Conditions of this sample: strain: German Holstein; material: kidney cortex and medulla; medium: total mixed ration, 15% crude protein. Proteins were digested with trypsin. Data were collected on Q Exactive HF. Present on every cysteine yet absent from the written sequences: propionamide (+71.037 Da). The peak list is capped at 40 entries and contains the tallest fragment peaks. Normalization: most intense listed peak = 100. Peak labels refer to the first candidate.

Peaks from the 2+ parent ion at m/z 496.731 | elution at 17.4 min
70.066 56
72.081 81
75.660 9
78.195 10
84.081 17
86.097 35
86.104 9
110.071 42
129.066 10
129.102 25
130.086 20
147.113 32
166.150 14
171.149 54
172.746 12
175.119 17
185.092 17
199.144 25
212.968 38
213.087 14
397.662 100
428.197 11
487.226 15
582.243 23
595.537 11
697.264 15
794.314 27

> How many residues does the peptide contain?
The peptide is 8 residues long.

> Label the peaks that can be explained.
147.113 -> y1 +K; 697.264 -> y5; 794.314 -> y6 +P; 397.662 -> y6++; 199.144 -> b2 +VV; 129.102 -> y1-H2O; 130.086 -> y1-NH3; 171.149 -> a2; 185.092 -> int. PD-CO; 213.087 -> int. PD; 70.066 -> imm. P; 72.081 -> imm. V; 84.081 -> imm. K-NH3

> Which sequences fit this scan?
VVPDSCCK [high]

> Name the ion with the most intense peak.
The peak at m/z 397.662 is y6++: the last 6 residues (PDSCCK), charge 2+.

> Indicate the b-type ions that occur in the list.
b2.

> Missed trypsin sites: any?
No.

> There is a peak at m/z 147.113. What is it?
The ion y1 gives the peak at m/z 147.113; it corresponds to the last residue (K), charge 1+.